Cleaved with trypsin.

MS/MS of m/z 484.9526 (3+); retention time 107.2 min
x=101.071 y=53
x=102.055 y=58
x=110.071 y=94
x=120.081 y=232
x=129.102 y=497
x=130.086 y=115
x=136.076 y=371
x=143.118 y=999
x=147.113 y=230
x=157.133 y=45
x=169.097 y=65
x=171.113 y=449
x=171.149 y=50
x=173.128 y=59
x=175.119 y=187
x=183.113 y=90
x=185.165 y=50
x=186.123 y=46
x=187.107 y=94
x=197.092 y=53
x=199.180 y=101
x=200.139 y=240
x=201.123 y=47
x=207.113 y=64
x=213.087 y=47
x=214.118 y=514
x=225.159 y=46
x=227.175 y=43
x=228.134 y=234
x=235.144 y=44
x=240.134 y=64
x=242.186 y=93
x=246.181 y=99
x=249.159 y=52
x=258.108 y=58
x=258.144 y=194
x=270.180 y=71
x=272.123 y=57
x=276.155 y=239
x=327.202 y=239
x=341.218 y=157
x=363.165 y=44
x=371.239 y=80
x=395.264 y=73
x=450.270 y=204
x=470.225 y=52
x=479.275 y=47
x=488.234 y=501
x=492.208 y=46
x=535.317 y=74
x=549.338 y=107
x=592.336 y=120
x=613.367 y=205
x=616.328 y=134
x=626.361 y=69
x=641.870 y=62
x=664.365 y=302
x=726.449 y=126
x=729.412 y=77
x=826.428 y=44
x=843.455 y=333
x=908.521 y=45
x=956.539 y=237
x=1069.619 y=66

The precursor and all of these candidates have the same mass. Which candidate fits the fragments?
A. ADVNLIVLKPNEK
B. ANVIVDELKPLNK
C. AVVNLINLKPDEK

Answer: C (AVVNLINLKPDEK).

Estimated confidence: secure
Ions assigned: 102.055 Imm-E | 129.102 y1-H2O | 130.086 y1-NH3 | 143.118 a2 | 147.113 y1 | 171.113 b2 | 186.123 int. VN-CO | 199.180 int. LI-CO | 200.139 int. NL-CO | 213.087 int. PD | 214.118 int. VN | 227.175 int. LI | 228.134 int. NL | 242.186 a3 | 258.144 y2-H2O | 270.180 b3 | 276.155 y2 | 327.202 int. VNL | 341.218 int. NLI | 470.225 y4-H2O | 479.275 parent-NH3+++ | 488.234 y4 | 535.317 y9++ | 592.336 y10++ | 616.328 y5 | 641.870 y11++ | 729.412 y6 | 826.428 y7-NH3 | 843.455 y7 | 956.539 y8 | 1069.619 y9